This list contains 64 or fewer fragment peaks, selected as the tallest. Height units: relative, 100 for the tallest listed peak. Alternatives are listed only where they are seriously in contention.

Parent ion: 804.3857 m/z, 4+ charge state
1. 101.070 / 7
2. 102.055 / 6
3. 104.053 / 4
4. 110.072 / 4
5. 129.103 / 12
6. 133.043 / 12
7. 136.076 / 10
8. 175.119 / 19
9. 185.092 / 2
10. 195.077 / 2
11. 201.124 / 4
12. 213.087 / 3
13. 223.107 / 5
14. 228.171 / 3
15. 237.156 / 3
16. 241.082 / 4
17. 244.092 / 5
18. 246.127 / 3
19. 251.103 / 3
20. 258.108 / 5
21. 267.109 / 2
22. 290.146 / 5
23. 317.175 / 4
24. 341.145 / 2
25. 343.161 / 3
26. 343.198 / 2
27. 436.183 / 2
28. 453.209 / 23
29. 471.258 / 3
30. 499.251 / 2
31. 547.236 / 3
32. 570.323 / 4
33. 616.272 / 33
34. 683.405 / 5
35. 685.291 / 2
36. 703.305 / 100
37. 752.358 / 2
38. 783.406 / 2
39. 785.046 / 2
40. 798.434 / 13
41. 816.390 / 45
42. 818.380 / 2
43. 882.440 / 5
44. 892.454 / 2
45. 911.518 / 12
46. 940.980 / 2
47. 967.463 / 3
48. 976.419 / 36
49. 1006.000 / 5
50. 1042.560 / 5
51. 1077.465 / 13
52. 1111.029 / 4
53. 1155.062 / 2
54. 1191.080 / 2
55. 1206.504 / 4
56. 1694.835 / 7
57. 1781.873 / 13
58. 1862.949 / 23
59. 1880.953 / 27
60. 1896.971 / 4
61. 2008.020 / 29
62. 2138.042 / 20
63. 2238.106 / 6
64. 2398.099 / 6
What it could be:
- VKDQVIDIMSWIHESVQETC(+57.02)LSYYDR (95%)
Precursor mass error: +0.8 ppm
Intensity explained: 83%
Bond coverage: 21 of 25
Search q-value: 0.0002
Source protein: Male fertility factor kl3 (kl-3, A8Y5B7)
Peak assignments: 175.119 y1 +R, 290.146 y2 +D, 453.209 y3 +Y, 616.272 y4 +Y, 703.305 y5 +S, 816.390 y6 +L, 976.419 y7 +C(+57.02), 1077.465 y8 +T, 1206.504 y9 +E, 228.171 b2 +VK, 343.198 b3 +D, 471.258 b4 +Q, 570.323 b5 +V, 683.405 b6 +I, 798.434 b7 +D, 911.518 b8 +I, 1042.560 b9 +M, 783.406 b13^2+, 1694.835 b14 +E, 1781.873 b15 +S, 1880.953 b16 +V, 940.980 b16^2+, 2138.042 b18 +QE, 436.183 y3-NH3, 685.291 y5-H2O, 882.440 b15-H2O^2+, 1862.949 b16-H2O, 1191.080 b20-H2O^2+, 201.124 int. LS, 223.107 int. SY-CO, 244.092 int. DQ, 251.103 int. SY, 258.108 int. QE, 267.109 int. HE, 343.161 int. DQV, 101.070 immonium Q, 102.055 immonium E, 104.053 immonium M, 110.072 immonium H, 133.043 immonium C(cam), 136.076 immonium Y

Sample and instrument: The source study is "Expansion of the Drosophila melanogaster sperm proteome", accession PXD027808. Sampled organism(s): Drosophila melanogaster. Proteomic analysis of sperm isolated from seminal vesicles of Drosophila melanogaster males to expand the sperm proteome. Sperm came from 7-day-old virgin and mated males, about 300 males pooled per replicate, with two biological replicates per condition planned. The sample: strain: w1118; material: sperm from seminal vesicles; time: 7 days old; medium: cornmeal medium. Protease used: trypsin. Spectra from Q Exactive.